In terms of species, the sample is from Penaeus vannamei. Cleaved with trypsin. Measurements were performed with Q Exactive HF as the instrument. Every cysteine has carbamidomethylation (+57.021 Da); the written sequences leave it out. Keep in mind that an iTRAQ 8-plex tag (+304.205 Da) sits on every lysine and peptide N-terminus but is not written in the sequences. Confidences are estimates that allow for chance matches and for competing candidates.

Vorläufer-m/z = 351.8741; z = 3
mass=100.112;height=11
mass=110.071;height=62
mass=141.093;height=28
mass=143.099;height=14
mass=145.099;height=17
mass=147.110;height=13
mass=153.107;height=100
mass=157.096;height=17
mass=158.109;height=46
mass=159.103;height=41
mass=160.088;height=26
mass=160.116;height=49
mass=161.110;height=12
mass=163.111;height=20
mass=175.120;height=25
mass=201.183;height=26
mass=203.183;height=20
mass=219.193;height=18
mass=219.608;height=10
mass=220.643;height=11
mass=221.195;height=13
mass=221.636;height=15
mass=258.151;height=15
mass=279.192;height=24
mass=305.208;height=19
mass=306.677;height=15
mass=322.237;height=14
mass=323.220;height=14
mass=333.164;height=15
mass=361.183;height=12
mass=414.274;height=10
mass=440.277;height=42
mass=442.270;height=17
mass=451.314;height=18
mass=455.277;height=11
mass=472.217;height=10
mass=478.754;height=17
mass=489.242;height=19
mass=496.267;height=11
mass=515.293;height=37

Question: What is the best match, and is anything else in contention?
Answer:
* HPPVSGR, 90%

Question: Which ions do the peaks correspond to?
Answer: y1+ = 175.120 | y3++ = 160.088 | y5+ = 515.293 | y5++ = 258.151 | y6++ = 306.677 | b1+ = 442.270 | b1++ = 221.636 | a1+ = 414.274 | immonium H = 110.071

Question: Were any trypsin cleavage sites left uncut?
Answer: The peptide contains none.

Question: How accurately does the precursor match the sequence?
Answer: The theoretical m/z is 351.8751, which gives an error of -2.8 ppm.

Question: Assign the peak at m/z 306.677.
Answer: The identity of the m/z 306.677 peak is y6++: the last 6 residues (PPVSGR), charge 2+.